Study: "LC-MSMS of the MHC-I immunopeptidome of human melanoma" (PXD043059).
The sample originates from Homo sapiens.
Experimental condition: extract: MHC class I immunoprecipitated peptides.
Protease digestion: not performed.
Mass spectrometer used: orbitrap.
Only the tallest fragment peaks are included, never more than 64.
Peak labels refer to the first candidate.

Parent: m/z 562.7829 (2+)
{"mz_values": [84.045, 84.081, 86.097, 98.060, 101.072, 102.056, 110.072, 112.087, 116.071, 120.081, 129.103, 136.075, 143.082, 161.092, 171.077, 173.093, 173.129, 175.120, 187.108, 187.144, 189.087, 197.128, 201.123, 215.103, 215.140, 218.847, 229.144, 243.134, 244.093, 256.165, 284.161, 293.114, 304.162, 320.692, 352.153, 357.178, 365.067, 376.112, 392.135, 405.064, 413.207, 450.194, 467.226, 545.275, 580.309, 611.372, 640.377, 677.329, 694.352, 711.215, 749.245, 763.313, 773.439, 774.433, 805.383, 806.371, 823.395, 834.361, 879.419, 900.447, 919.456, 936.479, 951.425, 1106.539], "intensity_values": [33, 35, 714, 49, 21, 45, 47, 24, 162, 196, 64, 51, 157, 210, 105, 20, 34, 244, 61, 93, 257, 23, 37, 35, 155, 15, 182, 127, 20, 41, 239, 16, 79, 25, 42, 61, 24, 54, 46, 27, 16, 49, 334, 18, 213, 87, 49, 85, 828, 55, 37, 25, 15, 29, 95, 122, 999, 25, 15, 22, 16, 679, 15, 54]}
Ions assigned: 84.045: E-H2O immonium, 86.097: L/I immonium, 102.056: E immonium, 112.087: R-NH3 immonium, 136.075: Y immonium, 161.092: a2, 171.077: b2-H2O, 175.120: y1, 187.144: internal TL-CO, 189.087: b2, 197.128: internal TL-H2O, 215.140: internal TL, 243.134: internal LE, 244.093: internal EN, 284.161: b3-H2O, 293.114: internal YE, 304.162: y2, 357.178: internal LEN, 413.207: b4-H2O, 450.194: y3-NH3, 467.226: y3, 580.309: y4, 677.329: y5-NH3, 694.352: y5, 805.383: y6-H2O, 806.371: y6-NH3, 823.395: y6, 919.456: y7-NH3, 936.479: y7
Leading candidate: STLENLYER
Confidence in the match: very strong, 99%
Lower-ranked matches: n/a
Theoretical neutral mass: 1123.5510 Da
Precursor mass error: +0.3 ppm
Protein's organism: Homo sapiens
Neutral mass: 1123.551 Da